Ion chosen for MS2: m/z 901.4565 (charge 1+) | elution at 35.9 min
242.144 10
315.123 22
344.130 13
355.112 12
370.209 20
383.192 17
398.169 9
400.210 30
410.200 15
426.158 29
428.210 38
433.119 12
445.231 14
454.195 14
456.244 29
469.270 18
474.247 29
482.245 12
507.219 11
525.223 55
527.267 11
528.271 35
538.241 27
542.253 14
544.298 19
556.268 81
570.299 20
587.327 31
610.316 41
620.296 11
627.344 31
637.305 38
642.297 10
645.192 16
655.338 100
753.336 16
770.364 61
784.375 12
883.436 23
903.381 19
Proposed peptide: GEGALQVDL
Certainty: 0.65
Close rivals: NEALVDQL - 0.20; GEQLVDQL - 0.10
Another sequence also explains some of the peaks.
Neutral mass: 900.449 Da
Identified fragments, assuming the first: {"y4": 474.247, "y5": 587.327, "b4": 315.123, "b5": 428.210, "b6": 556.268, "b7": 655.338, "b8": 770.364, "y4-H2O": 456.244, "y5-NH3": 570.299, "b5-H2O": 410.200, "b6-H2O": 538.241, "b7-H2O": 637.305, "b8-NH3": 753.336, "a5": 400.210, "a6": 528.271, "a7": 627.344, "prec-H2O": 883.436, "int(LQ)": 242.144, "int(GALQ)": 370.209}

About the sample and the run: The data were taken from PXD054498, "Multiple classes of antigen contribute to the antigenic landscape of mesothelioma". Sample: Homo sapiens. Experimental condition: material: pleural effusion cells; clinical group: epithelioid malignant pleural mesothelioma; extract: HLA class I peptides (W6/32 immunoprecipitation). Take into account that no protease digestion was applied to these peptides. Analysis was carried out on Bruker Daltonics timsTOF series.